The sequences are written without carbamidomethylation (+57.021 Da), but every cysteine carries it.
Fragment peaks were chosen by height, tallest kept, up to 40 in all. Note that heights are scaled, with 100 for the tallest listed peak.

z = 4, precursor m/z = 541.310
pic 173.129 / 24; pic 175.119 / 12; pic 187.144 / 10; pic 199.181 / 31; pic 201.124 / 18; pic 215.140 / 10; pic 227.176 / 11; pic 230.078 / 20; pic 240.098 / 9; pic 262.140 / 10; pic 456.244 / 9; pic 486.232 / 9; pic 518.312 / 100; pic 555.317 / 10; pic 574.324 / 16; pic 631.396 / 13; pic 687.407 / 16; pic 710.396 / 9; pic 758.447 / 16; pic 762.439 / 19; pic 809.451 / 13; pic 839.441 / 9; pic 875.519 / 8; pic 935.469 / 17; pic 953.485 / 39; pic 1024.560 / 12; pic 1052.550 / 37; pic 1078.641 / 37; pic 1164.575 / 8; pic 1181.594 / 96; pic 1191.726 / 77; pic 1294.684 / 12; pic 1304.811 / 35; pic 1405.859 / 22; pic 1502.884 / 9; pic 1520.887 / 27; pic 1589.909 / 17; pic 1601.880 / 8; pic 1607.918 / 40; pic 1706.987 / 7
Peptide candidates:
  LIDNVSDTLILRPLISHDK [99%]
Chemical formula: C96H164N26O30 | Monoisotopic mass: 2161.2107 Da | Share of listed intensity explained: 49% | Backbone bonds with an ion: 11 of 18 | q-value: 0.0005 | Observed mass: 2161.211 Da | Residues the ladder does not order: D3-N4, L11-R12, P13-I15, S16-H17, D18-K19
Labelled peaks: 262.14 [y2], 486.23 [y4], 809.45 [y7], 1078.64 [y9], 1191.73 [y10], 1304.81 [y11], 1405.86 [y12], 1520.89 [y13], 1607.92 [y14], 1706.99 [y15], 227.18 [b2], 456.24 [b4], 555.32 [b5], 1502.88 [y13-H2O], 1589.91 [y14-H2O], 199.18 [a2], 173.13 [internal-IS-CO], 187.14 [internal-TL-CO], 201.12 [internal-IS], 215.14 [internal-TL], 230.08 [internal-DN]

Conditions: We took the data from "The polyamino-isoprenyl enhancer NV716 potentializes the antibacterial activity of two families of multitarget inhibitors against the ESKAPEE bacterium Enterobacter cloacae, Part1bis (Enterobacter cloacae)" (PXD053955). The sample derives from Enterobacter cloacae. Sample conditions: strain: ATCC 23355; material: cell lysate; extract: streptavidin enrichment of click-labelled proteins. Enzyme: trypsin. Instrument = Q Exactive Plus. The peak lists were processed by MaxQuant, which moves fragments of known charge to their 1+ m/z.